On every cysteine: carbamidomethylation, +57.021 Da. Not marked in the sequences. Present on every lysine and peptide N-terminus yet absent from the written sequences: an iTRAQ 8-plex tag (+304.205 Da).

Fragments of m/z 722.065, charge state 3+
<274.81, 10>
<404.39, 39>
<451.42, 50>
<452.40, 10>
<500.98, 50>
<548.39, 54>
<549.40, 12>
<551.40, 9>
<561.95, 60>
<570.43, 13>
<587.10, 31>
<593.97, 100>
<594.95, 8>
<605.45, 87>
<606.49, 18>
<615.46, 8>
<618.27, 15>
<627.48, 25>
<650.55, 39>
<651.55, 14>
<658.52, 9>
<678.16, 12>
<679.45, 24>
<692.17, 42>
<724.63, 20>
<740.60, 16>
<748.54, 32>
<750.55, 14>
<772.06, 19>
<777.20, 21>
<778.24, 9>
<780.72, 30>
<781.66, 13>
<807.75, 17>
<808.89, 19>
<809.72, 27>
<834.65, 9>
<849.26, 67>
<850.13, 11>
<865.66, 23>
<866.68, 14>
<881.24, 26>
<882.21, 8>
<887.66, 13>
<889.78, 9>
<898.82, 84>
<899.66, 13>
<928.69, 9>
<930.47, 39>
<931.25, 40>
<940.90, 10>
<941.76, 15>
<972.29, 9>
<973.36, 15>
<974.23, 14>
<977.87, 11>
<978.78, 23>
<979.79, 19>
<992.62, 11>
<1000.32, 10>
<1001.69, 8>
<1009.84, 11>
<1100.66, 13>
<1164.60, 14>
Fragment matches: -
Best candidate: unidentified
Measured neutral mass: 2163.173 Da

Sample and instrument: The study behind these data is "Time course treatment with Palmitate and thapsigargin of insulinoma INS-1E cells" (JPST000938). This sample is of Rattus rattus origin. The sample: material: INS-1E insulinoma cells; strain: INS-1E. Proteolysis was carried out with trypsin. Instrument: LTQ Orbitrap Velos (fragmentation by CID). Low-resolution MS/MS; allow 0.5 m/z on fragment masses.